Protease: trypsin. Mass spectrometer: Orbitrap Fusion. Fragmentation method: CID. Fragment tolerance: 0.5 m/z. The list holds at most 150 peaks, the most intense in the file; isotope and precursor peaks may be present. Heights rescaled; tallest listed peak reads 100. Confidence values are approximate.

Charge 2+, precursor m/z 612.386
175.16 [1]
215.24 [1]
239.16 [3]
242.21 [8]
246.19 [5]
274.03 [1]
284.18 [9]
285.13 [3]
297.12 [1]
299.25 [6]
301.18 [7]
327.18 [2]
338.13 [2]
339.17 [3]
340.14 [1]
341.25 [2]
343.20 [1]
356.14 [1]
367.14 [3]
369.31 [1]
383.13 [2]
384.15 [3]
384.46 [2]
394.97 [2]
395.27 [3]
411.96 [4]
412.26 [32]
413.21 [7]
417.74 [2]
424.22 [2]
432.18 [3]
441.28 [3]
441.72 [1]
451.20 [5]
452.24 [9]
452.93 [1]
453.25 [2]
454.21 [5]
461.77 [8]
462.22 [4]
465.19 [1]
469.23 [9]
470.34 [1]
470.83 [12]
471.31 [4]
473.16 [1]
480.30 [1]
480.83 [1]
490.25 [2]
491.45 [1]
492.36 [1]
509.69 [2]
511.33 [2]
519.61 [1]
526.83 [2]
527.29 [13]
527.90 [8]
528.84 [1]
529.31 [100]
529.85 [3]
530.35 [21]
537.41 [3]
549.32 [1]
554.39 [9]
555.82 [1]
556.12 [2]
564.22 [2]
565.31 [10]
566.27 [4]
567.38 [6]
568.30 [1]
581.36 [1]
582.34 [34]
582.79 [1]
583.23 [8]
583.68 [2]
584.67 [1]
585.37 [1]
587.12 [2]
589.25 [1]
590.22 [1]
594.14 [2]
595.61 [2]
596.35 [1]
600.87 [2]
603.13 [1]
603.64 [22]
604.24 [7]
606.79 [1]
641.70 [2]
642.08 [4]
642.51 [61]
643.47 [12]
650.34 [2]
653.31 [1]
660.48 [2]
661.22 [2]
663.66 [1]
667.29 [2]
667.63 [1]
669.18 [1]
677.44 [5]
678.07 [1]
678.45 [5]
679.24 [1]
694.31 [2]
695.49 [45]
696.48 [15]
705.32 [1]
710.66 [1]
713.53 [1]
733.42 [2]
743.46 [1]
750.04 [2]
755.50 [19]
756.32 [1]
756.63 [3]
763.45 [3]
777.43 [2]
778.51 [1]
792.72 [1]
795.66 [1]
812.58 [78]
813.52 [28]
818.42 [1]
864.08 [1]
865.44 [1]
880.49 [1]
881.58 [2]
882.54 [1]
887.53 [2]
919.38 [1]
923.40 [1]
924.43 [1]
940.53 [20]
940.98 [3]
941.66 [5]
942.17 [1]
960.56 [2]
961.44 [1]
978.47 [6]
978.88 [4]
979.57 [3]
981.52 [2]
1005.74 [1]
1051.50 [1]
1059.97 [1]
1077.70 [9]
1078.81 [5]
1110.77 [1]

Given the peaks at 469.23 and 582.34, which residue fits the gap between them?
Gap: 113.11 | Match: leucine or isoleucine (L/I) | Residue mass: 113.08

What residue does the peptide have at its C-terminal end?
K, lysine.

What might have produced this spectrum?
{"LGLQGLLPSVVK": 0.99}

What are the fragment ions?
y2 at 246.19; b3 at 284.18; b4-NH3 at 395.27; b4 at 412.26; b4 iso1 at 413.21; y4 at 432.18; a5 at 441.28; b5-H2O at 451.20; b5-NH3 at 452.24; b5 at 469.23; b5 iso1 at 470.34; y9++ at 470.83; y10++ at 527.29; y5 at 529.31; a6 at 554.39; b6-NH3 at 565.31; b6-NH3 iso1 at 566.27; b6 at 582.34; parent-H2O++ at 603.64; y6 at 642.51; y6 iso1 at 643.47; b7-H2O at 677.44; b7 at 695.49; b7 iso1 at 696.48; y7 at 755.50; y7 iso1 at 756.32; y8 at 812.58; y8 iso1 at 813.52; y9 at 940.53; b10 at 978.47; b11 at 1077.70; b11 iso1 at 1078.81

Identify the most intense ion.
m/z 529.31 represents y5, namely the last 5 residues (PSVVK), charge 1+.

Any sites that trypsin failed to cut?
Missed cleavages: none.

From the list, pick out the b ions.
b3, b4, b5, b6, b7, b10 and b11.

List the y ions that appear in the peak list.
y2, y4, y5, y6, y7, y8, y9 and y10.